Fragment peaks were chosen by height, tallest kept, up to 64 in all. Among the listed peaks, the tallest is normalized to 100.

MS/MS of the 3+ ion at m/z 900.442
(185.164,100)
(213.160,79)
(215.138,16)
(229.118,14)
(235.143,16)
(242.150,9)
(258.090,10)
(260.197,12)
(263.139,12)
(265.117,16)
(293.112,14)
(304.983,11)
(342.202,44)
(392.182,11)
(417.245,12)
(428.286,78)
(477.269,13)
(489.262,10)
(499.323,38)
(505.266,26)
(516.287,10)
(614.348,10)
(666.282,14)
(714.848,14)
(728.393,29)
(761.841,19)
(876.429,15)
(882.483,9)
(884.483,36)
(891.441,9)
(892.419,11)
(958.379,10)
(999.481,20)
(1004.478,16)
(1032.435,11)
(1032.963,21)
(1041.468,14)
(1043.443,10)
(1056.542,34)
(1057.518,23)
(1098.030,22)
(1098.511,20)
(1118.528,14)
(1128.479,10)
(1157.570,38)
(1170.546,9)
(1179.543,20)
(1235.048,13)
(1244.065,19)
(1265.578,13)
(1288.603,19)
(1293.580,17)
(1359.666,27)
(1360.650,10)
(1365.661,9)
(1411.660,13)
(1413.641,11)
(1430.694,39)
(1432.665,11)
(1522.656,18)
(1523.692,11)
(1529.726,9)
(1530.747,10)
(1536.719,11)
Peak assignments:
mz,ion
185.164,a2
213.160,b2
229.118,internal VE
242.150,internal LQ
260.197,y2
265.117,internal EY-CO
293.112,internal EY
342.202,b3
392.182,internal VEY
428.286,y4
477.269,a4
499.323,y5
505.266,b4
614.348,y6
728.393,y7
884.483,y9
1032.963,y21-NH3 2+
1041.468,y21 2+
1056.542,y11
1098.030,y22 2+
1157.570,y12
1170.546,b10
1179.543,y23 2+
1235.048,y24-H2O 2+
1244.065,y24 2+
1288.603,y13
1359.666,y14
1411.660,b13
1413.641,y15-NH3
1430.694,y15
Likeliest peptide: IVEYLQDDGHVAAMTGDGVNDAPALK
Estimated confidence: 0.99
Formula: C116H183N31O41S | Theoretical neutral mass: 2698.2908 Da | Cleavages seen: 16 of 25 | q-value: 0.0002 | Measured neutral mass: 2698.304 Da

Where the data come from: The digest was prepared with trypsin. Spectra were acquired by HCD fragmentation; the instrument was Q Exactive HF-X.